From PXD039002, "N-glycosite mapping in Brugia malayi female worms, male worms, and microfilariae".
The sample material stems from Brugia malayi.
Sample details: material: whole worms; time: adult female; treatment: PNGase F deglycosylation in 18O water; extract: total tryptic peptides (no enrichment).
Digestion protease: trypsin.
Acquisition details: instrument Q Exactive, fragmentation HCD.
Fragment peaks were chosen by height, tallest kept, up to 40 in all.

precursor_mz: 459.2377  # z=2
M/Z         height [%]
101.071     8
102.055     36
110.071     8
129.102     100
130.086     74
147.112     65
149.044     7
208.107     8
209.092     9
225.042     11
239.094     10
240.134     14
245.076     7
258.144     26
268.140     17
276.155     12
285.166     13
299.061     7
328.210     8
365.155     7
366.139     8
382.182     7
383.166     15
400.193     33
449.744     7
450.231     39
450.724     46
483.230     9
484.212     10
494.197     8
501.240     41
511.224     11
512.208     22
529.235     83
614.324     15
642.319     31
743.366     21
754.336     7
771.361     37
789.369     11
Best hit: QRDELEK, secure
Chemical formula: C37H64N12O15 | Precursor error: -0.6 ppm | Share of listed intensity explained: 84% | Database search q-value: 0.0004 | Order not shown by the fragments: Q1-R2
Ions assigned: 101.071 (a(1)), 102.055 (immonium E), 129.102 (y(1)-H2O), 130.086 (y(1)-NH3), 147.112 (y(1)), 245.076 (int(DE)), 258.144 (y(2)-H2O), 268.140 (b(2)-NH3), 276.155 (y(2)), 285.166 (b(2)), 382.182 (b(3)-H2O), 383.166 (b(3)-NH3), 400.193 (b(3)), 450.231 (p-H2O^2+), 450.724 (p-NH3^2+), 501.240 (a(4)), 511.224 (b(4)-H2O), 512.208 (b(4)-NH3), 529.235 (b(4)), 614.324 (a(5)), 642.319 (b(5)), 743.366 (a(6)), 754.336 (b(6)-NH3), 771.361 (b(6))